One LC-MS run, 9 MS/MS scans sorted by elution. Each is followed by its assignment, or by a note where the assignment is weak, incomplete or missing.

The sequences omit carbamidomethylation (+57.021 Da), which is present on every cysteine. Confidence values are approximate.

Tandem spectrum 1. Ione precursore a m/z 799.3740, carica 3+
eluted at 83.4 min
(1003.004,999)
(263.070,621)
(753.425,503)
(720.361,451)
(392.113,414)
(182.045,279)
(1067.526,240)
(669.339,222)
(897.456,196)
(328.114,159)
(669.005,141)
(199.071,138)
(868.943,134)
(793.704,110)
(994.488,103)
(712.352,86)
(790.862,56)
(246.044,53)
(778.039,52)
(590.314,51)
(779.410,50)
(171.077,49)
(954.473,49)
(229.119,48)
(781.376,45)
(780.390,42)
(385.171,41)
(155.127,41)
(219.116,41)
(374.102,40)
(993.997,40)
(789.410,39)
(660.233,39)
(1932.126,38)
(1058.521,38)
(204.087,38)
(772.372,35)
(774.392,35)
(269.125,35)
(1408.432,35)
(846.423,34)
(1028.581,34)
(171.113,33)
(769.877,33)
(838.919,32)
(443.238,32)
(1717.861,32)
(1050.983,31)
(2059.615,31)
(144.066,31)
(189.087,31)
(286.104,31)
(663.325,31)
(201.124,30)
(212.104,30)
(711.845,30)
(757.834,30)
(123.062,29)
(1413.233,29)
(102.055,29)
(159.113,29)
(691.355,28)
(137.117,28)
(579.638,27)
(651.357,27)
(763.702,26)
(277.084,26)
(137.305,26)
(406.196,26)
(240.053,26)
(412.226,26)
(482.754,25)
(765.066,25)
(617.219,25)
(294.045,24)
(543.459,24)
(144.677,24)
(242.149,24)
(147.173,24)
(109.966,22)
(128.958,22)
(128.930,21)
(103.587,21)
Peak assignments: y6 at 590.314 | y9^2 +PPT at 443.238 | y14^2 at 720.361 | y17^2 +PSL at 868.943 | y18^2 +G at 897.456 | y19^2 +N at 954.473 | y20^2 +P at 1003.004 | y20^3 at 669.005 | y21^2 +E at 1067.526 | b2 +DM[+15.9949] at 263.070 | b3 +E at 392.113 | b6 +PNG at 660.233 | y13-NH3^2 at 663.325 | y14-NH3^2 at 711.845 | y20-H2O^2 at 993.997 | y20-NH3^2 at 994.488 | y21-H2O^2 at 1058.521 | b2-CH4SO at 199.071 | b3-CH4SO at 328.114 | b3-H2O at 374.102 | precursor-CH4SO^3 at 778.039 | precursor-NH3^3 at 793.704 | int(SL) at 201.124 | int(PN) at 212.104 | int(PNG) at 269.125 | int(M[+15.9949]E) at 277.084 | E immonium at 102.055 | y20^3+i at 669.339
Plausible peptides: {"DM[+15.9949]EPNGPSLPRDEGPPTPSSATK": "90%"}
PTMs: oxidation on M2
Mass error: +1.7 ppm
From protein: Oxysterol-binding protein-related protein 5 (OSBPL5, Q9H0X9)
Precursor neutral mass: 2395.100 Da

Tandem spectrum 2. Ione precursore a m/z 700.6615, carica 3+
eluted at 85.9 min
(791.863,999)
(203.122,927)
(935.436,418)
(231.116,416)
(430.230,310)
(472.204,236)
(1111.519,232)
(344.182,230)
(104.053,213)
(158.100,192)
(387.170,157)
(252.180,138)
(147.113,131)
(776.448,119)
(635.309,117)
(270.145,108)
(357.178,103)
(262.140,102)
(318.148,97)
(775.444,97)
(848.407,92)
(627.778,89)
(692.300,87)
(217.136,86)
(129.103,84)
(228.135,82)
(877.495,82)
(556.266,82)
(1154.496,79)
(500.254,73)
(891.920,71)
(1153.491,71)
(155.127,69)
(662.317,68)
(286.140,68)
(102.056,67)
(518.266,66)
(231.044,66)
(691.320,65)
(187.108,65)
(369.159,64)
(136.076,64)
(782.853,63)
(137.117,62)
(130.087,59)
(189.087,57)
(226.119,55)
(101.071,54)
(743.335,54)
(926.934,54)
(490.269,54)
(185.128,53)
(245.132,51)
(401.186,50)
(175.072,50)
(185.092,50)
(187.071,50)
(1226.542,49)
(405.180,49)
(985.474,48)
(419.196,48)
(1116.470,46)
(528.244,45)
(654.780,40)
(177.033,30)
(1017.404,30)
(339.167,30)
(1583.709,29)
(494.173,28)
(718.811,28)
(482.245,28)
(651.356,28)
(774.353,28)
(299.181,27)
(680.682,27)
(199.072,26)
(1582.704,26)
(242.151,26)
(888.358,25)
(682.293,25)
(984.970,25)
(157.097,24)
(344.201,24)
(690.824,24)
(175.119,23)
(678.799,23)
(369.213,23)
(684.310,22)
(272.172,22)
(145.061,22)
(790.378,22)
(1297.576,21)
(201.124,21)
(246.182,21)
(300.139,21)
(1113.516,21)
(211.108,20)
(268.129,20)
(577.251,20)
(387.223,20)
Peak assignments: y1 +K at 147.113 | y2 +N[+0.9840] at 262.140 | y4 +PA at 430.230 | y6 +TM at 662.317 | y7 +Q at 790.378 | y10 +PSH at 1111.519 | y10^2 at 556.266 | y11 +D at 1226.542 | y12 +A at 1297.576 | y14^2 +ST at 743.335 | y15 +P at 1582.704 | y15^2 at 791.863 | y16^2 +L at 848.407 | y17^2 +S at 891.920 | y18^2 +S at 935.436 | y19^2 +V at 984.970 | b2 +MV at 231.116 | b3 +S at 318.148 | b4 +S at 405.180 | b5 +L at 518.266 | y1-H2O at 129.103 | y1-NH3 at 130.087 | y15-H2O^2 at 782.853 | b3-H2O at 300.139 | b4-H2O at 387.170 | b5-H2O at 500.254 | a2 at 203.122 | a5 at 490.269 | int(PS-CO) at 157.097 | int(SS) at 175.072 | int(PS) at 185.092 | int(AD) at 187.071 | int(VS) at 187.108 | int(ST) at 189.087 | int(SL) at 201.124 | int(PST-H2O) at 268.129 | int(PST) at 286.140 | int(PSTA) at 357.178 | int(VSSL) at 387.223 | int(TMPA) at 401.186 | int(PSTAD) at 472.204 | Q immonium at 101.071 | M immonium at 104.053 | y19^2+i at 985.474 | y15+i at 1583.709
Plausible peptides: {"MVSSLPSTADPSHQTMPAN[+0.9840]K": "99%"}
PTMs: deamidation on N19
Mass error: -1.7 ppm
From protein: SPATS2-like protein (SPATS2L, Q9NUQ6)
Precursor neutral mass: 2098.963 Da

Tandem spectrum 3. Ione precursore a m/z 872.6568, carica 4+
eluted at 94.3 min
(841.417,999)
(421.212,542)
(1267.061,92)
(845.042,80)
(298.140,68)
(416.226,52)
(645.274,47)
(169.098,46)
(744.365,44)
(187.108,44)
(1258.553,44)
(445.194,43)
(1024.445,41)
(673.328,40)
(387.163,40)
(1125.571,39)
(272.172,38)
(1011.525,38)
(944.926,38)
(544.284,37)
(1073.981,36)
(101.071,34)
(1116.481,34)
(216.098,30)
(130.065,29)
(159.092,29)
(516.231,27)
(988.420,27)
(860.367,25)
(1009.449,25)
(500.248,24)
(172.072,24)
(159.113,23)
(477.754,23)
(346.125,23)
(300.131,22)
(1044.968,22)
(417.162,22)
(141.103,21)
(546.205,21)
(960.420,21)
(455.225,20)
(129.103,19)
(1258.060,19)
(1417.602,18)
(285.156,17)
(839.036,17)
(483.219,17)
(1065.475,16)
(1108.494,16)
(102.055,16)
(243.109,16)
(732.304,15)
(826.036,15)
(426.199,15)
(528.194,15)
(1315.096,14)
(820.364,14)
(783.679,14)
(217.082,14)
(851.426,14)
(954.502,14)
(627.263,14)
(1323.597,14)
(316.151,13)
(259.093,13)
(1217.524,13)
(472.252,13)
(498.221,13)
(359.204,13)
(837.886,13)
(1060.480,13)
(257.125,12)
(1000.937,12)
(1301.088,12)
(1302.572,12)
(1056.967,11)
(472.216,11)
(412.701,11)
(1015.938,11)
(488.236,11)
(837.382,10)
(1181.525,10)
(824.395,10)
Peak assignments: y2 +PR at 272.172 | y3 +S at 359.204 | y4 +G at 416.226 | y5 +Q at 544.284 | y6 +E at 673.328 | y7 +A at 744.365 | y8 +P at 841.417 | y8^2 at 421.212 | y9 +L at 954.502 | y9^2 at 477.754 | y10 +G at 1011.525 | y11 +N at 1125.571 | b2 +VS at 187.108 | b3 +E at 316.151 | b4 +E at 445.194 | b5 +A at 516.231 | b6 +E at 645.274 | b7 +S at 732.304 | b8 +Q at 860.367 | b9 +Q at 988.420 | b10 +Q at 1116.481 | b11 +W at 1302.572 | b17^2 at 960.420 | b18^2 +Q at 1024.445 | b19^2 +V at 1073.981 | b21^2 +SQ at 1181.525 | b23^2 +NG at 1267.061 | b24^2 +L at 1323.597 | y8-NH3 at 824.395 | y8-NH3^2 at 412.701 | b2-H2O at 169.098 | b3-H2O at 298.140 | b5-H2O at 498.221 | b6-H2O at 627.263 | b18-NH3^2 at 1015.938 | b19-NH3^2 at 1065.475 | b20-H2O^2 at 1108.494 | b23-H2O^2 at 1258.060 | b23-NH3^2 at 1258.553 | b24-NH3^2 at 1315.096 | a2 at 159.113 | a5 at 488.236 | int(NG) at 172.072 | int(SQ) at 216.098 | int(SE) at 217.082 | int(QN) at 243.109 | int(QQ) at 257.125 | int(EE) at 259.093 | int(NGL) at 285.156 | int(QNG) at 300.131 | int(SEE) at 346.125 | int(SQNG) at 387.163 | int(SEEA) at 417.162 | int(PAEQ) at 426.199 | int(SQQQ) at 472.216 | int(PAEQG) at 483.219 | Q immonium at 101.071 | E immonium at 102.055 | W immonium at 159.092
Plausible peptides: {"VSEEAESQQQWDTSKGEQVSQNGLPAEQGSPR isolated at M+1": "90%"}
PTMs: none
From protein: Spectrin beta chain, non-erythrocytic 1 (SPTBN1, Q01082)
Precursor neutral mass: 3486.598 Da (M+1 peak)

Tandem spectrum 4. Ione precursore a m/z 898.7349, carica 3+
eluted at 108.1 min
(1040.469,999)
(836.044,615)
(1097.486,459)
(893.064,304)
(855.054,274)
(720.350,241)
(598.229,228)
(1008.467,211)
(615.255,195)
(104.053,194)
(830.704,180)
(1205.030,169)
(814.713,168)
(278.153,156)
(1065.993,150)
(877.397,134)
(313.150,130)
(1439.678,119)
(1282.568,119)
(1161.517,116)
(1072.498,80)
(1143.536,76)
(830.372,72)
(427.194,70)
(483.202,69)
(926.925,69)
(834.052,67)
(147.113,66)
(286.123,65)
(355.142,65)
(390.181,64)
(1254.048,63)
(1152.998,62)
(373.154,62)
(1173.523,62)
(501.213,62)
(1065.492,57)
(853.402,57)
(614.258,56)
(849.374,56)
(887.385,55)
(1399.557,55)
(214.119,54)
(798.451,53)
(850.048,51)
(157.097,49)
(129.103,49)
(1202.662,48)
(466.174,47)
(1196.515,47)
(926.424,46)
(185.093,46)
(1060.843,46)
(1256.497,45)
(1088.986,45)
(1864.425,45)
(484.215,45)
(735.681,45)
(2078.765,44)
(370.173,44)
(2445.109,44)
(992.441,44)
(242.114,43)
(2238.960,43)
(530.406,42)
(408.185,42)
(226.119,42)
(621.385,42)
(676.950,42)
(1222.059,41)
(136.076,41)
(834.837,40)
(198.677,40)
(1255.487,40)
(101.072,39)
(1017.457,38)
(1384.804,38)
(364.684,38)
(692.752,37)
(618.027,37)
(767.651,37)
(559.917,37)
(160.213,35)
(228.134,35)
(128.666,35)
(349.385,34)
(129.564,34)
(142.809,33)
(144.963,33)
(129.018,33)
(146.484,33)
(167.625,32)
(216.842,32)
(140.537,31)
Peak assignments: y1 +K at 147.113 | y2 +M at 278.153 | y9 at 1072.498 | y10 +A at 1143.536 | y13 +PQA at 1439.678 | y13^2 at 720.350 | y16^2 +M[+15.9949]QH at 926.424 | y18^2 +PM at 1040.469 | y19^2 +N at 1097.486 | y20^2 +Q at 1161.517 | y21^2 +S at 1205.030 | y22^3 +P at 836.044 | y23^3 +G at 855.054 | b3 +MGP at 286.123 | b4 +S at 373.154 | b5 +Q at 501.213 | b6 +N at 615.255 | y1-H2O at 129.103 | y18-CH4SO^2 at 1008.467 | y19-CH4SO^2 at 1065.492 | y19-NH3^2 at 1088.986 | y20-NH3^2 at 1152.998 | y21-NH3^2 at 1196.515 | b4-H2O at 355.142 | b5-H2O at 483.202 | b6-NH3 at 598.229 | precursor-CH4SO^3 at 877.397 | precursor-NH3^3 at 893.064 | int(PS-CO) at 157.097 | int(PS) at 185.093 | int(PQ) at 226.119 | int(GPS) at 242.114 | int(PSQ) at 313.150 | int(GPSQ) at 370.173 | int(PSQN) at 427.194 | Q immonium at 101.072 | M immonium at 104.053 | Y immonium at 136.076 | y16^2+i at 926.925
Plausible peptides: {"MGPSQNPMM[+15.9949]QHPQAASIYQSSEMK": "85%", "MGPSQNPM[+15.9949]MQHPQAASIYQSSEMK": "5%"}
PTMs: oxidation on M9
Mass error: +4.5 ppm
From protein: Nuclear receptor coactivator 3 (NCOA3, Q9Y6Q9)
Precursor neutral mass: 2693.183 Da

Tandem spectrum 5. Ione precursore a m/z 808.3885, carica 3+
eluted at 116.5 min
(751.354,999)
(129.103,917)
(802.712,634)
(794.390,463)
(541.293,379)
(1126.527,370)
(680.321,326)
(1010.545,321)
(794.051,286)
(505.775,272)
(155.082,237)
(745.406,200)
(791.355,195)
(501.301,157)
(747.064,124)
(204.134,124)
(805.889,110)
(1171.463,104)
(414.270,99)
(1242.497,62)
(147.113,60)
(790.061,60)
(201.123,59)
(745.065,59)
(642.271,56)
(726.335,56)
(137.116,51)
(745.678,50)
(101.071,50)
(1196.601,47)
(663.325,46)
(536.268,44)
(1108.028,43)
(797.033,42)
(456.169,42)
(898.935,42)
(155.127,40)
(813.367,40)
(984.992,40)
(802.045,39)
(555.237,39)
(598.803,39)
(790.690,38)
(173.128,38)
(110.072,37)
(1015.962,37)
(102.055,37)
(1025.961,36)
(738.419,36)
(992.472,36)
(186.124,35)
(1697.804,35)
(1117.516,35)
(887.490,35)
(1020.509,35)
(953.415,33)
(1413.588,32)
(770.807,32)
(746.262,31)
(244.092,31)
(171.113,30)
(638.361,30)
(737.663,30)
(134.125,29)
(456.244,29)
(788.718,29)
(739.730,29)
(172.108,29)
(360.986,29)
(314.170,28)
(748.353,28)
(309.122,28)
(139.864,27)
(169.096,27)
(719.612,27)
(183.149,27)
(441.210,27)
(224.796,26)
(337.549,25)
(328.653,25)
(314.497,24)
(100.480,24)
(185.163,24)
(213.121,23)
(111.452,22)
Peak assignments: y1 +K at 147.113 | y2 +G at 204.134 | y4 +PL at 414.270 | y5 +S at 501.301 | y6 +H at 638.361 | y9 +PFQ at 1010.545 | y9^2 at 505.775 | y10^2 +A at 541.293 | y11 +D at 1196.601 | y11^2 at 598.803 | y12^2 +E at 663.325 | y15^2 +PST at 805.889 | y16 +S at 1697.804 | y17^2 +V at 898.935 | y22^2 at 1126.527 | y22^3 at 751.354 | b1 +[+43.0058]-K at 172.108 | b4 +PGD at 441.210 | b7 +GEV at 726.335 | b8 +S at 813.367 | b14 at 1413.588 | y1-H2O at 129.103 | y2-H2O at 186.124 | y14-H2O^2 at 748.353 | y22-H2O^2 at 1117.516 | b3-NH3^2 at 155.082 | b18-NH3^2 at 953.415 | precursor-NH3^3 at 802.712 | int(PGDGE) at 456.169 | int(PGDGEV) at 555.237 | Q immonium at 101.071 | E immonium at 102.055 | H immonium at 110.072
Plausible peptides: {"[+43.0058]-KPGDGEVSPSTEDAPFQHSPLGK": "99%"}
PTMs: carbamylation on the N-terminus
Mass error: +1.5 ppm
From protein: Germinal-center associated nuclear protein (MCM3AP, O60318)
Precursor neutral mass: 2422.144 Da

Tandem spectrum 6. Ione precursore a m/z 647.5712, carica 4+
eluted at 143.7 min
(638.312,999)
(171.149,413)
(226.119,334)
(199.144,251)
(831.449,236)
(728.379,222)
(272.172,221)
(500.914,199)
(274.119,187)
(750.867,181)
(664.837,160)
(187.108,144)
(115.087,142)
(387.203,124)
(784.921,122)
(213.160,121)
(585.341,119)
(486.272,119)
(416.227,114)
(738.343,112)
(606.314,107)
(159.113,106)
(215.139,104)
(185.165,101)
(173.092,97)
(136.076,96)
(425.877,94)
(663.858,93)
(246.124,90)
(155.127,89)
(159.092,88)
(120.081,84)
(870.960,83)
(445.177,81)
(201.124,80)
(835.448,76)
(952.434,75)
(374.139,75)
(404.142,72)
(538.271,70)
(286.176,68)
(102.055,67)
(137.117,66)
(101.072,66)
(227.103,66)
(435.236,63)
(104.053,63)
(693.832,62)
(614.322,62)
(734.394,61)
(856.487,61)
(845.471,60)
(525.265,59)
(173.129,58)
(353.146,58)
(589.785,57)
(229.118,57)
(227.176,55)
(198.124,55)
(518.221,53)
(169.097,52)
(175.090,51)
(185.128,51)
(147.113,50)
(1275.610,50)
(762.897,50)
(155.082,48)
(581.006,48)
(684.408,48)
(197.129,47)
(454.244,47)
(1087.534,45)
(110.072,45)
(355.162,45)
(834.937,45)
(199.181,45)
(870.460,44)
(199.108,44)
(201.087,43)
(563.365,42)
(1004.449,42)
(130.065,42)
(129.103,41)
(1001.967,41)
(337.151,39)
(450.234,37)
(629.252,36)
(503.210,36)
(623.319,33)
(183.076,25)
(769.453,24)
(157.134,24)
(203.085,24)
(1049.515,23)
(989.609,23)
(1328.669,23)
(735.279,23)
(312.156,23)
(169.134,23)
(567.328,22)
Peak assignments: y2 +PR at 272.172 | y4 +HE at 538.271 | y6 +PV at 734.394 | y7 +P at 831.449 | y7^2 at 416.227 | y9 +M[+15.9949]A at 1049.515 | y9^2 at 525.265 | y10^2 +E at 589.785 | y11 +P at 1275.610 | y11^2 at 638.312 | y11^3 at 425.877 | y13^2 +PQ at 750.867 | y13^3 at 500.914 | y17^2 at 952.434 | y18^2 +V at 1001.967 | b2 +VV at 199.144 | b3 +S at 286.176 | b5 +WL at 585.341 | b6 +V at 684.408 | b10 at 1087.534 | y11-CH4SO^2 at 606.314 | y12-NH3^2 at 693.832 | b4-H2O at 454.244 | b5-H2O at 567.328 | a2 at 171.149 | int(VS-CO) at 159.113 | int(AP) at 169.097 | int(PV-CO) at 169.134 | int(LV-CO) at 185.165 | int(VS) at 187.108 | int(PV) at 197.129 | int(PQ-CO) at 198.124 | int(PE-CO) at 199.108 | int(LV) at 213.160 | int(PQ) at 226.119 | int(PE) at 227.103 | int(SW-CO) at 246.124 | int(SW) at 274.119 | int(QPE-H2O) at 337.151 | int(QPE) at 355.162 | int(PEM[+15.9949]) at 374.139 | int(SWL) at 387.203 | int(SSDN) at 404.142 | int(PEM[+15.9949]A) at 445.177 | int(VSWL) at 486.272 | Q immonium at 101.072 | E immonium at 102.055 | M immonium at 104.053 | H immonium at 110.072 | W immonium at 159.092
Plausible peptides: {"VVSWLVSSDNPQPEM[+15.9949]APPVHEPR": "99%"}
PTMs: oxidation on M15
Mass error: +0.8 ppm
From protein: Segment polarity protein dishevelled homolog DVL-2 (DVL2, O14641)
Precursor neutral mass: 2586.256 Da

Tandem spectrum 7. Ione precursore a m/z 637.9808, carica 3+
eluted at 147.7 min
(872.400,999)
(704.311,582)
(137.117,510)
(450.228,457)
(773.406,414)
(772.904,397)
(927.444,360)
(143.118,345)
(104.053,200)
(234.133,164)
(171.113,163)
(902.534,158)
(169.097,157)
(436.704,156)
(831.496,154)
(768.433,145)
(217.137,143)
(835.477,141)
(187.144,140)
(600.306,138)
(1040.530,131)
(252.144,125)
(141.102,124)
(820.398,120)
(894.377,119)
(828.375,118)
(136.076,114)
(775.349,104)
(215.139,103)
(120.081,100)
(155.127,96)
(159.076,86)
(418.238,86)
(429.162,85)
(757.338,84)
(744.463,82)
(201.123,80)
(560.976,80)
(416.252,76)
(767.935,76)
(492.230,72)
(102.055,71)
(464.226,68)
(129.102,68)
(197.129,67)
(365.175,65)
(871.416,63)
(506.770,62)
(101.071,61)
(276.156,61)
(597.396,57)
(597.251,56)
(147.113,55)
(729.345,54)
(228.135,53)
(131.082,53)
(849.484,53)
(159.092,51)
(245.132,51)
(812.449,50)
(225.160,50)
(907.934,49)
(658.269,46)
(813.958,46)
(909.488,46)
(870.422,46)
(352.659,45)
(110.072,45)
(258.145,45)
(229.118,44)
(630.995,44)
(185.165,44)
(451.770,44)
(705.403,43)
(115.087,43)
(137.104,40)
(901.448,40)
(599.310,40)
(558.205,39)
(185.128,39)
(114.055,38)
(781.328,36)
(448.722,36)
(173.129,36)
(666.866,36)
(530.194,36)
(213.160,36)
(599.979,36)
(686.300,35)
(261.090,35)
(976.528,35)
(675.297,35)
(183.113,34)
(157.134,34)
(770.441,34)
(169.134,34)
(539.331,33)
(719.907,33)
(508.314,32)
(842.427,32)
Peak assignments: y1 +K at 147.113 | y2 +E at 276.156 | y4 +TD at 492.230 | y6 +PD at 704.311 | y6^2 at 352.659 | y7 +A at 775.349 | y8 +P at 872.400 | y8^2 at 436.704 | y15^2 at 871.416 | b2 +GL at 171.113 | b7 at 828.375 | b8 +V at 927.444 | b8^2 at 464.226 | b9 +L at 1040.530 | y1-H2O at 129.102 | y2-H2O at 258.145 | y6-H2O at 686.300 | y7-H2O at 757.338 | b9-CH4SO at 976.528 | a2 at 143.118 | int(PDTD) at 429.162 | int(PDTDE) at 558.205 | int(PAPDTD) at 597.251 | E immonium at 102.055 | M immonium at 104.053 | H immonium at 110.072
Plausible peptides: {"GLMELHM[+15.9949]VLPAPDTDEK": "65%", "GLM[+15.9949]ELHMVLPAPDTDEK": "30%"}
From protein: Stalled ribosome sensor GCN1 (GCN1, Q92616)
Precursor neutral mass: 1910.921 Da

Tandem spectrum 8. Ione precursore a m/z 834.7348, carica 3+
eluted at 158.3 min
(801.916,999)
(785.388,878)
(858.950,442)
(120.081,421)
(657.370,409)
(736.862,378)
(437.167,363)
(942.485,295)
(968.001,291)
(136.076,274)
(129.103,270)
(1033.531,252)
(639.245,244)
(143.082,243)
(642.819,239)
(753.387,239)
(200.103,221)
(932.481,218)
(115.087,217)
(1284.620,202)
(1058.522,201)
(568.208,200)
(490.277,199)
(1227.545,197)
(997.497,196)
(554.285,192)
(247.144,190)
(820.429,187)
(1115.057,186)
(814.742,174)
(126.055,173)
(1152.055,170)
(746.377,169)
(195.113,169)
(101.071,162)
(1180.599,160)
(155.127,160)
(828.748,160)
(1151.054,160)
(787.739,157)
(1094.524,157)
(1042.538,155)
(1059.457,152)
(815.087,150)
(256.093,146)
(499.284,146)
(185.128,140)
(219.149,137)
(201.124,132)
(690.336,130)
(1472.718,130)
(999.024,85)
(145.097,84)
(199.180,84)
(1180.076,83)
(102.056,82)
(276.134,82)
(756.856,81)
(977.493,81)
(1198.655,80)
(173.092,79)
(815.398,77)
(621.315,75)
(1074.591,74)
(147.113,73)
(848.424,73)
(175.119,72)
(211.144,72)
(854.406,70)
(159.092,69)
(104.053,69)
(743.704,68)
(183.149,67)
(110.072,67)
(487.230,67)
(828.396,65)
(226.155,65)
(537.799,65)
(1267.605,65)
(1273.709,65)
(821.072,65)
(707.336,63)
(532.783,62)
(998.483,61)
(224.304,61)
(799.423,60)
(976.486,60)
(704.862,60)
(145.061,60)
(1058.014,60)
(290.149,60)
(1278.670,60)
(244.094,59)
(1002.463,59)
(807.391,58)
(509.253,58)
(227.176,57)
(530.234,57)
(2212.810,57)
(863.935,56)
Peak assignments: y1 +R at 175.119 | y6 at 657.370 | y14^2 at 746.377 | y16^2 +PK at 858.950 | y17^2 +F at 932.481 | y18^2 +A at 968.001 | y19^2 +M at 1033.531 | y20^2 +Y at 1115.057 | y20^3 at 743.704 | b1 +[+43.0058]-T at 145.061 | b3 +EY at 437.167 | b4 +M at 568.208 | b5 +A at 639.245 | y15-NH3^2 at 801.916 | b2-H2O at 256.093 | E immonium at 102.056 | M immonium at 104.053 | F immonium at 120.081 | Y immonium at 136.076
Plausible peptides: {"[+43.0058]-TEYMAFPKPFESSSSIGAEKPR": "90%"}
PTMs: carbamylation on the N-terminus
Mass error: -2.8 ppm
From protein: Pericentriolar material 1 protein (PCM1, Q15154)
Precursor neutral mass: 2501.183 Da

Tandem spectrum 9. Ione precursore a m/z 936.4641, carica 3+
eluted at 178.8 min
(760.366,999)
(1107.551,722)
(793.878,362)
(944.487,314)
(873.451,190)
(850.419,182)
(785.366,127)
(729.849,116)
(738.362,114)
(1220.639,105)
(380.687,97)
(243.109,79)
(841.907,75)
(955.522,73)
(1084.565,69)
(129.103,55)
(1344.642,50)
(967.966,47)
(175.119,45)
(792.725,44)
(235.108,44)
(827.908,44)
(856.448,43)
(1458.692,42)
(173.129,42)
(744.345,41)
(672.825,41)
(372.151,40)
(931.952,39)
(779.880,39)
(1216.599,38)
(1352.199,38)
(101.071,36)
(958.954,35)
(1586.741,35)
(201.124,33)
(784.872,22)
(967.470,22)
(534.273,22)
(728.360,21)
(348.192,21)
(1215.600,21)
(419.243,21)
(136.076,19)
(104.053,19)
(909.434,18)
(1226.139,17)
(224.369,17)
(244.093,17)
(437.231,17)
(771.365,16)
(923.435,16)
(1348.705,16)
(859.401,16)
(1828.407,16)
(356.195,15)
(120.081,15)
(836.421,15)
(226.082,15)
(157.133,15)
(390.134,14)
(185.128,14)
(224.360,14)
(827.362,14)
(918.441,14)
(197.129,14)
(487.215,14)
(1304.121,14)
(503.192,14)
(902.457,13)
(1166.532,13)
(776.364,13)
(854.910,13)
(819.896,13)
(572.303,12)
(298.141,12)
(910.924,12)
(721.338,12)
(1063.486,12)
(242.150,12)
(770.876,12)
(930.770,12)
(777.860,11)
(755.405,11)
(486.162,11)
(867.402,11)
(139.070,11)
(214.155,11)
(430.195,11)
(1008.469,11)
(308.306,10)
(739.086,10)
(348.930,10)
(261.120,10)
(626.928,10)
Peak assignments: y1 +R at 175.119 | y3 +IM at 419.243 | y4 +D at 534.273 | y6 +PE at 760.366 | y6^2 at 380.687 | y7 +I at 873.451 | y7^2 at 437.231 | y8 +A at 944.487 | y9 +Y at 1107.551 | y10 +I at 1220.639 | y11 +Q at 1348.705 | b2 +VT at 201.124 | b4 +DN at 430.195 | b5 +G at 487.215 | b7 +LQ at 728.360 | b8 +K at 856.448 | b9 +V at 955.522 | b10 +E at 1084.565 | b11 +M at 1215.600 | b12 +E at 1344.642 | b12^2 at 672.825 | b13 +N at 1458.692 | b13^2 at 729.849 | b14 +Q at 1586.741 | b14^2 at 793.878 | b15^2 +I at 850.419 | b16^2 +Y at 931.952 | b17^2 +A at 967.470 | b3-H2O at 298.141 | b13-NH3^2 at 721.338 | b14-H2O^2 at 784.872 | b14-NH3^2 at 785.366 | b15-NH3^2 at 841.907 | b16-NH3^2 at 923.435 | b17-NH3^2 at 958.954 | a2 at 173.129 | int(AI-CO) at 157.133 | int(AI) at 185.128 | int(LQ-CO) at 214.155 | int(EN-H2O) at 226.082 | int(YA) at 235.108 | int(LQ) at 242.150 | int(NQ) at 243.109 | int(EN) at 244.093 | int(IYA) at 348.192 | int(NQI) at 356.195 | int(ENQ) at 372.151 | int(EME) at 390.134 | int(MENQ) at 503.192 | Q immonium at 101.071 | M immonium at 104.053 | Y immonium at 136.076 | b17^2+i at 967.966 | b11+i at 1216.599
Plausible peptides: {"VTDNGLQKVEMENQIYAIPEDIMR isolated at M+1": "90%"}
PTMs: none
From protein: Hexokinase-2 (HK2, P52789)
Precursor neutral mass: 2806.370 Da (M+1 peak)

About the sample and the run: Sample organism: Homo sapiens. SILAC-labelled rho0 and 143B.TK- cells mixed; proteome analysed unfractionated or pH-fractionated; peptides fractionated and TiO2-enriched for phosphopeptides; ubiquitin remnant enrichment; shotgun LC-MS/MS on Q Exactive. Sample details: material: cells; strain: 143B.TK- and its rho0 derivative (mixed); method: SILAC labelling, Q Exactive; silac mix: rho0 cells versus parental 143B.TK- cells. The enzyme used for digestion was trypsin. Peptides were fragmented with HCD.